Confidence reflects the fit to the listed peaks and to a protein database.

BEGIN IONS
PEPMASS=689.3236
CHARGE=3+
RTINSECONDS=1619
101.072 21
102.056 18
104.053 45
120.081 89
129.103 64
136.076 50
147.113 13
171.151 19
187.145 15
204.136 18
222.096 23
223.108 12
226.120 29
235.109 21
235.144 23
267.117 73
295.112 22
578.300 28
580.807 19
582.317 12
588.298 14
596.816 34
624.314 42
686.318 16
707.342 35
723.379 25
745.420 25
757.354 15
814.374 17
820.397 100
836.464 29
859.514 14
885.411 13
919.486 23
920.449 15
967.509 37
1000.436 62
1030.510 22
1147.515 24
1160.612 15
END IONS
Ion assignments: y1 +K (147.113), y8 (820.397), b6 (686.318), b7 +A (757.354), b8 +G (814.374), b9 +A (885.411), b10 +D (1000.436), b11 +F (1147.515), y1-H2O (129.103), Imm-E (102.056), Imm-M (104.053), Imm-F (120.081)
Top hit: AREAEEAGADFVGAEDMVAK
Confidence: very likely
Other candidates: none in contention
Elemental formula: C86H136N24O33S | Backbone bonds with an ion: 8 of 19 | Order not shown by the fragments: A1-E6, G13-A19

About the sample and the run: This one is from Desulfofundulus sp. TPOSR. Proteins were subjected to digestion with trypsin. Fragment spectra were generated by HCD and measured on Orbitrap Exploris 480.